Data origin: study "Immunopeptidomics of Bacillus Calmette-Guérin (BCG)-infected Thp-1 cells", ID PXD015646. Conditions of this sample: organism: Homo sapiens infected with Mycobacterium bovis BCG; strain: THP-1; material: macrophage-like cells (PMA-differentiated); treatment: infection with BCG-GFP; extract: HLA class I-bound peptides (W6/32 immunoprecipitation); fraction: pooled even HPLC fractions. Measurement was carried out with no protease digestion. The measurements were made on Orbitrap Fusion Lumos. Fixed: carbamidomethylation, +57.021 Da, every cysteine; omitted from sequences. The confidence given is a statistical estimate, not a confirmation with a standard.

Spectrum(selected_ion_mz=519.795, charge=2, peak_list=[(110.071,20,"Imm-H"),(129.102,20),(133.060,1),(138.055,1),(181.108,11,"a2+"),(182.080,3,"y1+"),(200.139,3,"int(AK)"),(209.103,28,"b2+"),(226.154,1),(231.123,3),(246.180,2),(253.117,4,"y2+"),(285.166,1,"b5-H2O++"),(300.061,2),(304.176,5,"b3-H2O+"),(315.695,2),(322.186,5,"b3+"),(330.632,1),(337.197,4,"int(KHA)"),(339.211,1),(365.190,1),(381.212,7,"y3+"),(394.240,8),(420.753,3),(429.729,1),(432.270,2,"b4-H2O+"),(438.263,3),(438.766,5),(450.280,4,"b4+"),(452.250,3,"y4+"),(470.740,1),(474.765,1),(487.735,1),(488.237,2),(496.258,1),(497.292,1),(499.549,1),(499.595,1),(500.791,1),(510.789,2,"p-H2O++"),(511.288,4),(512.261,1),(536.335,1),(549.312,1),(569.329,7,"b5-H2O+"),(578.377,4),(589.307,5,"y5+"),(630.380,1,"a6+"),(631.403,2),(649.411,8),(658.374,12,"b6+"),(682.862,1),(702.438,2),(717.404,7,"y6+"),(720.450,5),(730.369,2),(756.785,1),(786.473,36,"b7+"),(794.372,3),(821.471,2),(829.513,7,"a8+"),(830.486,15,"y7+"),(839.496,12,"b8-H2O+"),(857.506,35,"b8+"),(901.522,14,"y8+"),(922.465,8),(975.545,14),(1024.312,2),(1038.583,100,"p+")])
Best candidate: HAIKHAKAY (confidence 0.99)
Mods: none; Formula: C48H75N15O11; Theoretical neutral mass: 1037.5770 Da; Backbone bonds with an ion: 8 of 8; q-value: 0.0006; Source protein: Zinc finger protein 362 (ZNF362, Q5T0B9); Order taken from the database: none